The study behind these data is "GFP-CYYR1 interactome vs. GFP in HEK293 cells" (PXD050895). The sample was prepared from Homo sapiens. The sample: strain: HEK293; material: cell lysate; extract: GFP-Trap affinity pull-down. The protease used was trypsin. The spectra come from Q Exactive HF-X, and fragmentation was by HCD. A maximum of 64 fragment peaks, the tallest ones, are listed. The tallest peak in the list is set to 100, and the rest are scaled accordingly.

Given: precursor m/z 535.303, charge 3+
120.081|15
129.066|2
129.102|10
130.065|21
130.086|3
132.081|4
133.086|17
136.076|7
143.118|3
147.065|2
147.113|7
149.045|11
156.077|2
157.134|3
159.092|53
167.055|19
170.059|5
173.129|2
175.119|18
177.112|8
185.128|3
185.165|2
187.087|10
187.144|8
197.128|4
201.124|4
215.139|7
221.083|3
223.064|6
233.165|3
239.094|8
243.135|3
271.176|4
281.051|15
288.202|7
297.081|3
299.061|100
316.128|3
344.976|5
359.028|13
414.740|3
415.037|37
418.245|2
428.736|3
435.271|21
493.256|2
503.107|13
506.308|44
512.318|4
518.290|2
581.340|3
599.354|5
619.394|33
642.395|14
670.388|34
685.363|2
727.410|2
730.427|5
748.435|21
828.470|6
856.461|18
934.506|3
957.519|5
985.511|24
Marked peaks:
m/z 175.119: y1+ +R
m/z 288.202: y2+ +I
m/z 435.271: y3+ +F
m/z 506.308: y4+ +A
m/z 619.394: y5+ +I
m/z 748.435: y6+ +E
m/z 934.506: y7+ +W
m/z 512.318: b4+
m/z 599.354: b5+ +S
m/z 670.388: b6+ +A
m/z 856.461: b7+ +W
m/z 428.736: b7++
m/z 985.511: b8+ +E
m/z 493.256: b8++
m/z 271.176: y2-NH3+
m/z 418.245: y3-NH3+
m/z 730.427: y6-H2O+
m/z 581.340: b5-H2O+
m/z 642.395: a6+
m/z 828.470: a7+
m/z 957.519: a8+
m/z 157.134: int IA-CO
m/z 185.128: int IA
m/z 215.139: int LE-CO
m/z 243.135: int LE
m/z 316.128: int WE
m/z 120.081: Imm-F
m/z 159.092: Imm-W
Best match: LRLESAWEIAFIR, near certain, 99%
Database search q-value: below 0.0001; Taxon: Homo sapiens; Measured neutral mass: 1602.887 Da